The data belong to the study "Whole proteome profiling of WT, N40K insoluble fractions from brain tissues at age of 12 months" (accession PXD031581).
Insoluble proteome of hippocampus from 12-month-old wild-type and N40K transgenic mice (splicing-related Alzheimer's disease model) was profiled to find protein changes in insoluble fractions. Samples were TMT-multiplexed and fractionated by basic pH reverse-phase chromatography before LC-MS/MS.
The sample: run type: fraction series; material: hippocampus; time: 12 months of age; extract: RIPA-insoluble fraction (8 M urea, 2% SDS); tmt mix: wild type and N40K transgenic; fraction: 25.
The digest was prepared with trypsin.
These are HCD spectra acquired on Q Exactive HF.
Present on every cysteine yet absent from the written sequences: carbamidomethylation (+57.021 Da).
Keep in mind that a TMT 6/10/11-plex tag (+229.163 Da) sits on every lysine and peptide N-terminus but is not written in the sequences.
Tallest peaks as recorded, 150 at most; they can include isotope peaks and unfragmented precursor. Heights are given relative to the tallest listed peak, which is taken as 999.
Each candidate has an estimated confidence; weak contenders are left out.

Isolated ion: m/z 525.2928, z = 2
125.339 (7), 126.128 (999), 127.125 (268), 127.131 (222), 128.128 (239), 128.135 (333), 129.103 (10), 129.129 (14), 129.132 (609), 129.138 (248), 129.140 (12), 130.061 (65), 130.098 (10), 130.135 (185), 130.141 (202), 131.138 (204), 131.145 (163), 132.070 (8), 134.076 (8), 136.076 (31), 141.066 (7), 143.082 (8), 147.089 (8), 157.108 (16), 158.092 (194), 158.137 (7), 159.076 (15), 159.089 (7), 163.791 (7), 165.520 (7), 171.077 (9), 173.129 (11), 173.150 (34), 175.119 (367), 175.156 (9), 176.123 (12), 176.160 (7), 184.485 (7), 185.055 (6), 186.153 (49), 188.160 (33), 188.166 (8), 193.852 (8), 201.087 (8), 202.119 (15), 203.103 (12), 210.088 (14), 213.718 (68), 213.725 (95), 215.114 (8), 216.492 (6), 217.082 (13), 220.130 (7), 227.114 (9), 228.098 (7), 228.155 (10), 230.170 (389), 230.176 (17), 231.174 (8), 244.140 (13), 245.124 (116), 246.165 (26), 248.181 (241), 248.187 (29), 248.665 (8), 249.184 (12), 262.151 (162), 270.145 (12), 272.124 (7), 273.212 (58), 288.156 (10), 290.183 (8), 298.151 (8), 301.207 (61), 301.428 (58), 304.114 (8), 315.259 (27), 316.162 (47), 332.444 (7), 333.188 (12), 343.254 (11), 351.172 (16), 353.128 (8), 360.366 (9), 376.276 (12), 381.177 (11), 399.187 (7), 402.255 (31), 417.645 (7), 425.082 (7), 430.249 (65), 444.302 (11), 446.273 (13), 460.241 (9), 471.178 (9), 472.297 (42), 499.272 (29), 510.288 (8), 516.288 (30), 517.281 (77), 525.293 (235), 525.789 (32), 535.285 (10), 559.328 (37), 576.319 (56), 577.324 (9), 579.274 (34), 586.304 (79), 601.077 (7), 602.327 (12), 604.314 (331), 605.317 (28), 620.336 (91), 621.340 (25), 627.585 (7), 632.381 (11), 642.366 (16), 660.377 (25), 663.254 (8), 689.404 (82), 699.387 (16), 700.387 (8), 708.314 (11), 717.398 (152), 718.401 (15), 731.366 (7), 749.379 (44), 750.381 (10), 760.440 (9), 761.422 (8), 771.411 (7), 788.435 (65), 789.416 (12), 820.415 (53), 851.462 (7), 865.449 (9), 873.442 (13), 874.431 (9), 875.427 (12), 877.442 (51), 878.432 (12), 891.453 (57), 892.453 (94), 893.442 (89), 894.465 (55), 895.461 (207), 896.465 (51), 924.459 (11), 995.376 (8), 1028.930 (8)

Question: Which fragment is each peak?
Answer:
reporter 126.128
reporter 127.125
reporter 127.131
reporter 128.128
reporter 128.135
reporter 129.129
reporter 129.132
reporter 129.138
reporter 129.140
reporter 130.135
reporter 130.141
reporter 131.138
reporter 131.145
int(AS-18) 141.066
y1-18 157.108
y1-17 158.092
int(AS) 159.076
y1 175.119
y1 13C 176.123
int(ES) 217.082
cleaved tag 230.170
cleaved tag 13C 231.174
y2-18 244.140
y2-17 245.124
y2 262.151
int(SSL-18) 270.145
a1 273.212
int(SSL) 288.156
b1 301.207
int(ESS) 304.114
y3-17 316.162
y3 333.188
a2 402.255
b2 430.249
y4 446.273
b3-18 499.272
precursor-18^2+ 516.288
b3 517.281
precursor^2+ 525.293
a4 576.319
a4 13C 577.324
b4-18 586.304
y6-18 602.327
b4 604.314
b4 13C 605.317
y6 620.336
y6 13C 621.340
a5 689.404
b5-18 699.387
b5-18 13C 700.387
b5 717.398
b5 13C 718.401
y7-18 731.366
y7 749.379
y7 13C 750.381
a6 760.440
b6 788.435

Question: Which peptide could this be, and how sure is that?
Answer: AESSLASR
Chance of being right: 0.99

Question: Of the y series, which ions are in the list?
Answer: y1, y2, y3, y4, y6 and y7.